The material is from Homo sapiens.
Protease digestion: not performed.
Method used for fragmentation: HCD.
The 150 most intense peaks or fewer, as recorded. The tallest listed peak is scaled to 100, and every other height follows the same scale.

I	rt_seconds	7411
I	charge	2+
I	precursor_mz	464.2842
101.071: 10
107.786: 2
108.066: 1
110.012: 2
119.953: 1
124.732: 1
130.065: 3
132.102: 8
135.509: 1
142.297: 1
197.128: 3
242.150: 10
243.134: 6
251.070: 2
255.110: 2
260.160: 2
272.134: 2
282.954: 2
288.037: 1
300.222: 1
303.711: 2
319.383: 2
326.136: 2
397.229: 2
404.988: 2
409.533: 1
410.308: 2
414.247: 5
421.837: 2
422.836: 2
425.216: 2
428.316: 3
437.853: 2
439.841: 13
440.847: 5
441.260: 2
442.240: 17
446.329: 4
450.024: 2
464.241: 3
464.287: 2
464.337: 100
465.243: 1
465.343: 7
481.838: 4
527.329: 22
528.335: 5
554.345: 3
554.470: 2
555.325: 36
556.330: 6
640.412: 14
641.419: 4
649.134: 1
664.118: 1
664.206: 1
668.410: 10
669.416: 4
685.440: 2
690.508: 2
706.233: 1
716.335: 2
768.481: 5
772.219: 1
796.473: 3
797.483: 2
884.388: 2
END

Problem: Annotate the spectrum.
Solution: 132.102 y1; 260.160 y2; 272.134 b2; 442.240 b4; 555.325 b5; 668.410 b6; 796.473 b7; 242.150 y2-H2O; 243.134 y2-NH3; 255.110 b2-NH3; 425.216 b4-NH3; 414.247 a4; 527.329 a5; 640.412 a6; 464.287 parent++; 101.071 immonium Q; 528.335 a5 isotope; 556.330 b5 isotope; 641.419 a6 isotope; 669.416 b6 isotope; 797.483 b7 isotope

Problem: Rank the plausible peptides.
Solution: DRGLILQL
Reliability: 98%

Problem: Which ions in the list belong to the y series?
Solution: y1 and y2.